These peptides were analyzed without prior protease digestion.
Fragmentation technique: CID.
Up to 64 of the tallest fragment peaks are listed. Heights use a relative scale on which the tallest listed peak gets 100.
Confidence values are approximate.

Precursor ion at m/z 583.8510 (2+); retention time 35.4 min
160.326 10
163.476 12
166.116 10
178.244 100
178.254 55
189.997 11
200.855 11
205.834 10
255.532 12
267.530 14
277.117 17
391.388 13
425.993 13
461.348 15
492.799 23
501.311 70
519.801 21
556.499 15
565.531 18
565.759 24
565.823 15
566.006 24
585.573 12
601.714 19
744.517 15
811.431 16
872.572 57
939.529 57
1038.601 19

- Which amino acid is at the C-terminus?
  It is phenylalanine (F).

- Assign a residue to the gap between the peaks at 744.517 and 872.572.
  The peaks are 128.055 apart, matching glutamine (Q) with residue mass 128.059.

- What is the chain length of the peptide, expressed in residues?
  Length: 9 residues.

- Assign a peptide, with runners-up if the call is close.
  KVKKFLQEF
Probability: 0.99
Other possibilities: none in contention

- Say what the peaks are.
  277.117: y2-H2O+ | 492.799: b8-NH3++ | 501.311: b8++ | 519.801: y8++ | 744.517: b6+ | 811.431: y6+ | 872.572: b7+ | 939.529: y7+ | 1038.601: y8+